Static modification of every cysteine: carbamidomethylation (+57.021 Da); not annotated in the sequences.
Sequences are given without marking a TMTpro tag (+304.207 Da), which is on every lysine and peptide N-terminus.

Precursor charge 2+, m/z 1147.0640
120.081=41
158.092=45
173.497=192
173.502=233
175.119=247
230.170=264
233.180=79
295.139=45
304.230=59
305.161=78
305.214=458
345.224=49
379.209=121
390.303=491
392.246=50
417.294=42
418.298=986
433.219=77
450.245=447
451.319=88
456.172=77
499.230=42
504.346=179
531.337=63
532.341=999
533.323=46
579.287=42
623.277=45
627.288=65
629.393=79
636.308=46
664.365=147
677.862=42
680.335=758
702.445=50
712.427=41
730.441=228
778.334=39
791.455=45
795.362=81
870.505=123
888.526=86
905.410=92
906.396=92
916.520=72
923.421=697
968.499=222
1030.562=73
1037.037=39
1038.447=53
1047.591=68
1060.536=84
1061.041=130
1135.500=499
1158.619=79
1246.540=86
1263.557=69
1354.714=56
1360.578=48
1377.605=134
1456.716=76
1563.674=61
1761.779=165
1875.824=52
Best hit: LNPTWNQPDQDTEAGFR (99%)
Modifications: only the fixed ones | Chemical formula: C94[13C]7H150N26[15N]2O33 | Theoretical neutral mass: 2292.1096 Da | Precursor error: +1.7 ppm | Explained intensity: 78% | Backbone bonds with an ion: 15 of 16 | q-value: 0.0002 | Precursor neutral mass: 2292.113 Da
Peaks accounted for: 120.081 Imm-F, 158.092 y1-NH3, 175.119 y1, 305.161 y2-NH3, 305.214 cleaved tag, 379.209 y3, 390.303 a1, 418.298 b1, 433.219 y4-NH3, 450.245 y4, 456.172 int(PDQD), 499.230 int(NPTW), 504.346 a2, 532.341 b2, 579.287 y5, 623.277 y11-H2O^2, 627.288 int(PTWNQ), 629.393 b3, 680.335 y6, 702.445 a4, 712.427 b4-H2O, 730.441 b4, 778.334 y7-NH3, 795.362 y7, 888.526 a5, 905.410 y8-H2O, 906.396 y8-NH3, 916.520 b5, 923.421 y8, 1030.562 b6, 1038.447 y9, 1135.500 y10, 1158.619 b7, 1246.540 y11-NH3, 1263.557 y11, 1360.578 y12-NH3, 1377.605 y12, 1563.674 y13, 1761.779 y15, 1875.824 y16

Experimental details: Material from Rattus norvegicus was analysed. The sample: material: whole brain. Digest: trypsin. How were the spectra acquired? On Orbitrap Fusion, using HCD.